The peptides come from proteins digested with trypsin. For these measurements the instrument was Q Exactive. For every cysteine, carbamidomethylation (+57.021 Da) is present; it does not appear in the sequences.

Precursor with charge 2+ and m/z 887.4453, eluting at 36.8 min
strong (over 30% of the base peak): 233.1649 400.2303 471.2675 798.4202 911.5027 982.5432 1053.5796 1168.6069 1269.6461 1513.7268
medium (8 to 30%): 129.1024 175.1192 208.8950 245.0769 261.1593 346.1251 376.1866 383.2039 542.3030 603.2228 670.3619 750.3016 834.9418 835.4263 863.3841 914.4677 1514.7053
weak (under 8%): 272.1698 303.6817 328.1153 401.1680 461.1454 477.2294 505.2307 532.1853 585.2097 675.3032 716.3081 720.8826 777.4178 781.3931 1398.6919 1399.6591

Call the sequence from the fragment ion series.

The precursor at m/z 887.4453 with charge 2+ has a neutral mass of 1772.876 Da.

y series, C-terminal end first, starting from the mass of water plus a proton (19.018):
y1 175.1192: +156.1014 = R
y? 400.2303: +225.1111 = a gap that could be P + Q
y? 471.2675: +71.0372 = A
y? 542.3030: +71.0355 = A
y? 670.3619: +128.0589 = Q
y? 798.4202: +128.0583 = Q
y? 911.5027: +113.0825 = L/I
y? 982.5432: +71.0405 = A
y? 1053.5796: +71.0364 = A
y? 1168.6069: +115.0273 = D
y? 1269.6461: +101.0392 = T
y? 1398.6919: +129.0458 = E
y? 1513.7268: +115.0349 = D
Difference between MH+ and the last y ion: 260.16 = a gap that could be F + L/I

b series, N-terminal end first, starting from the mass of a proton (1.007):
b2 261.1593: +260.1520 = a gap that could be F + L/I
b3 376.1866: +115.0273 = D
b4 505.2307: +129.0441 = E
b? 863.3841: +358.1534 = a gap that this step does not resolve

Sequence with mass gaps: (260.1520 Da)DETDAALQQAA(225.1111 Da)R. Any L could be I.

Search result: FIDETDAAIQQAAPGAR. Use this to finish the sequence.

260.1520 Da is FI, whose residues add up to 260.152.
225.1111 Da is PGA, whose residues add up to 225.111.
Its calculated mass is 1772.869 Da, and the precursor gives 1772.876.

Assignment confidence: 99%
Assigned peaks: 175.1192 y1 | 233.1649 a2 | 245.0769 DE internal | 261.1593 b2 | 328.1153 DET-H2O internal | 346.1251 DET internal | 376.1866 b3 | 383.2039 y4-NH3 | 400.2303 y4 | 471.2675 y5 | 505.2307 b4 | 542.3030 y6 | 670.3619 y7 | 781.3931 y8-NH3 | 798.4202 y8 | 863.3841 b8 | 911.5027 y9 | 982.5432 y10 | 1053.5796 y11 | 1168.6069 y12 | 1269.6461 y13 | 1398.6919 y14 | 1513.7268 y15